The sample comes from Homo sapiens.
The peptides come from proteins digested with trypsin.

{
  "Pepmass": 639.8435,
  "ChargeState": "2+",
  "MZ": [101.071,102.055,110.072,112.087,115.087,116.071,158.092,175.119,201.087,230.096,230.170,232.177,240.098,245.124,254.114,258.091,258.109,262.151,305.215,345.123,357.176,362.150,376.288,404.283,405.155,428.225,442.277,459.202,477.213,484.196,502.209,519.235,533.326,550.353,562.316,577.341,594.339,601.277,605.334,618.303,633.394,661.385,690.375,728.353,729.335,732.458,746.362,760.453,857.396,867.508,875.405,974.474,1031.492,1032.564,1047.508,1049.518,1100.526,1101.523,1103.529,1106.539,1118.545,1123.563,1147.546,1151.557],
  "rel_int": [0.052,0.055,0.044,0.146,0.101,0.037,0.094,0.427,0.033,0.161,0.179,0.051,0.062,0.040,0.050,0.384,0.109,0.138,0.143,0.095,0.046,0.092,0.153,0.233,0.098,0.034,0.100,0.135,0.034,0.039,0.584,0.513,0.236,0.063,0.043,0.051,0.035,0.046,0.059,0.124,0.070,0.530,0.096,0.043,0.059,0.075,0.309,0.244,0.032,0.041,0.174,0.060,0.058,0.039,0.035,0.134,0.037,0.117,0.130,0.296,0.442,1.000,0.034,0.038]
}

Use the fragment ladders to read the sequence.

In neutral form, the 2+ precursor at m/z 639.8435 has a mass of 1277.672 Da.

Series: y; read from: C-terminus; start: water plus a proton (19.018):
y1 175.119: +156.101 = R
y2 262.151: +87.032 = S
y4 519.235: +257.084 = a gap (could be C(+57.02) + P, or E + Q, in either order)
y5 618.303: +99.068 = V
y6 746.362: +128.059 = Q
y7 875.405: +129.043 = E
The gap from the last y ion to the whole peptide (MH+) is 403.27, which corresponds to V with the terminal +304.21

b ladder, read from the N-terminal end, beginning with a proton (1.007):
b1 404.283: +403.276 = V with the terminal +304.21
b2 533.326: +129.043 = E
b3 661.385: +128.059 = Q
b4 760.453: +99.068 = V

Result: [TMTpro]-VEQV<257.084>SR, incomplete where a mass is shown.

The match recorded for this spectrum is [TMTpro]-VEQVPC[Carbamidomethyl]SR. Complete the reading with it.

257.084 = PC[Carbamidomethyl] (calculated 257.083)
The peptide's calculated mass is 1277.672 Da.

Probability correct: 99%
Assigned peaks: y4-NH3 (502.209); b3 (661.385); y4 (519.235); y1 (175.119); int. PC[Carbamidomethyl] (258.091); y6 (746.362); b4 (760.453); b2 (533.326); b1 (404.283); y7 (875.405); int. PC[Carbamidomethyl]-CO (230.096); a1 (376.288); immonium R-NH3 (112.087); intact tag (305.215); y2 (262.151); y5 (618.303); int. EQ (258.109); y3-NH3 (405.155); int. PC[Carbamidomethyl]S (345.123); y1-NH3 (158.092); a4 (732.458); a3 (633.394); int. EQ-H2O (240.098); y6-NH3 (729.335); immonium E (102.055); immonium Q (101.071); int. EQV (357.176); y5-NH3 (601.277); y6-H2O (728.353); y2-NH3 (245.124); y7-H2O (857.396)